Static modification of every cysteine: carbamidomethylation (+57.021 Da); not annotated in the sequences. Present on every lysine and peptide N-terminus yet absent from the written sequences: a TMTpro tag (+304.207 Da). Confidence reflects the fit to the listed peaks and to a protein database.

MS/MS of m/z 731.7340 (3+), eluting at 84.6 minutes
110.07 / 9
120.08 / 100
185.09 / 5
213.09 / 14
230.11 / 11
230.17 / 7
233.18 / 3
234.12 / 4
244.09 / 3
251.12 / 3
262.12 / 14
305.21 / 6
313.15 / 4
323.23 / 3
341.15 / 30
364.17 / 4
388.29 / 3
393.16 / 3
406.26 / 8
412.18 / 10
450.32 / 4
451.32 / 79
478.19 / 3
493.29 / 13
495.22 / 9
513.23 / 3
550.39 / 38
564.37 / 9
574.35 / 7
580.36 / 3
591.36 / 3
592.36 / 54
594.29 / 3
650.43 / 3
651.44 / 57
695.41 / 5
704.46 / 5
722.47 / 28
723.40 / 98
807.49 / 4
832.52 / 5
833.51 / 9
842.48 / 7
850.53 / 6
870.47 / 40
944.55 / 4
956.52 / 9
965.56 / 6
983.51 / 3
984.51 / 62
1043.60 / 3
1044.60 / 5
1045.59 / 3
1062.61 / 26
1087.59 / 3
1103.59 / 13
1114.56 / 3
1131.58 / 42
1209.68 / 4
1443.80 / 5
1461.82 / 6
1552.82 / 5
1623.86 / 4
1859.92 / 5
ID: TSVMFNFPDQATVK 99%
Monoisotopic mass: 2192.1797 Da | Matched intensity: 88% | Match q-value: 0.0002 | Source protein: Neurobeachin (Nbea, A0A8I6AP41) | Species: Rattus norvegicus | Precursor neutral mass: 2192.180 Da | Order not shown by the fragments: none
Assigned peaks: {"immonium F": 120.08, "b4": 723.40, "y1": 451.32, "b6": 984.51, "y3": 651.44, "b3": 592.36, "b7": 1131.58, "b5": 870.47, "y2": 550.39, "PDQ internal": 341.15, "y4": 722.47, "y7": 1062.61, "PD internal": 213.09, "FN internal": 262.12, "a7": 1103.59, "b2": 493.29, "PDQA internal": 412.18, "a3": 564.37, "a6": 956.52, "y5-17": 833.51, "b1": 406.26, "a5": 842.48, "b3-18": 574.35, "intact tag": 305.21, "y5": 850.53, "y6": 965.56, "y5-18": 832.52, "y7-18": 1044.60, "PD-28 internal": 185.09, "a4": 695.41, "y4-18": 704.46, "FN-28 internal": 234.12, "y8": 1209.68, "b7-17": 1114.56, "MFN internal": 393.16, "DQ internal": 244.09, "PDQAT internal": 513.23, "y7-17": 1045.59}

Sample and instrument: The sample was sourced from Rattus norvegicus. Recorded for this sample: material: hippocampus; time: young adult (8 weeks old at start); tmt mix: ethanol gavage and water gavage rats; fraction: 12. Proteolysis: trypsin. Spectrometer: Q Exactive HF.